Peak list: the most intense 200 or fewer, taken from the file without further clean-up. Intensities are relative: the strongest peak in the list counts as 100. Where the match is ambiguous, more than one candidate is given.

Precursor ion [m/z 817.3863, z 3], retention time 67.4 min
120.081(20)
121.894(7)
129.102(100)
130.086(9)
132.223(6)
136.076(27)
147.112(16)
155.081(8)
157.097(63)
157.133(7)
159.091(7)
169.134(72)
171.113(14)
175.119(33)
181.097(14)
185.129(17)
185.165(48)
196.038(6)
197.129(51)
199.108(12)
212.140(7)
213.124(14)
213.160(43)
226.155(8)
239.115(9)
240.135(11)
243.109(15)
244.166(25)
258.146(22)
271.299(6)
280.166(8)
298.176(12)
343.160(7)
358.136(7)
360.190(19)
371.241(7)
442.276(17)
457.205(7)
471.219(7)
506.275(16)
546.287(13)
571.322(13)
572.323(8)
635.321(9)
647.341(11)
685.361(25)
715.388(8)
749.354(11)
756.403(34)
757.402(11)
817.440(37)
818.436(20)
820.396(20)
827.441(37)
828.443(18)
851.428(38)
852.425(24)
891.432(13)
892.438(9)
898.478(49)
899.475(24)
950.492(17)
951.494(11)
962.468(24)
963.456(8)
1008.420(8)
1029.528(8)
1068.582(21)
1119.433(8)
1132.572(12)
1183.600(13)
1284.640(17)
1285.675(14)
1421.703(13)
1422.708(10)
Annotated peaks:
* 129.102 = a2
* 157.097 = b2
* 898.478 = y9-CH4SO
* 827.441 = y8-CH4SO
* 756.403 = y7-CH4SO
* 175.119 = y1
* 136.076 = imm. Y
* 685.361 = y6-CH4SO
* 962.468 = y9
* 899.475 = y9-CH4SO isotope
* 258.146 = b3
* 1068.582 = y11-CH4SO
* 820.396 = y7
* 360.190 = int. PVY
* 828.443 = y8-CH4SO isotope
* 442.276 = y4-CH4SO
* 506.275 = y4
* 571.322 = y5-CH4SO
* 1421.703 = y14-CH4SO
* 891.432 = y8
* 1183.600 = y12-CH4SO
* 1132.572 = y11
* 298.176 = int. VTP
* 240.135 = b3-H2O
* 757.402 = y7-CH4SO isotope
* 749.354 = y6
* 1422.708 = y14-CH4SO isotope
* 892.438 = y8 isotope
* 635.321 = y5
* 280.166 = int. VTP-H2O
* 572.323 = y5-CH4SO isotope
* 371.241 = y3-CH4SO
Shortlist:
  GVTPVYC[+57.0215]STHTDGIAAANEAIM[+15.9949]R (confidence 0.90)
Formula: C102H164N30O36S2
Monoisotopic mass: 2449.1366 Da
Precursor mass error: +0.2 ppm
Intensity explained: 50%
Source protein: Pyruvate kinase (pykA, B4EVU2)
Organism: Proteus mirabilis

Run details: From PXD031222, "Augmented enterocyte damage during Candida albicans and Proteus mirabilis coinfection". The study's record names Candida albicans and Proteus mirabilis HI4320. Sample conditions: strain: HI4320; medium: KBM cell culture medium; treatment: none (unconditioned medium); time: 5 h. The peptides result from digestion with trypsin. What were the spectra measured on? Q Exactive HF.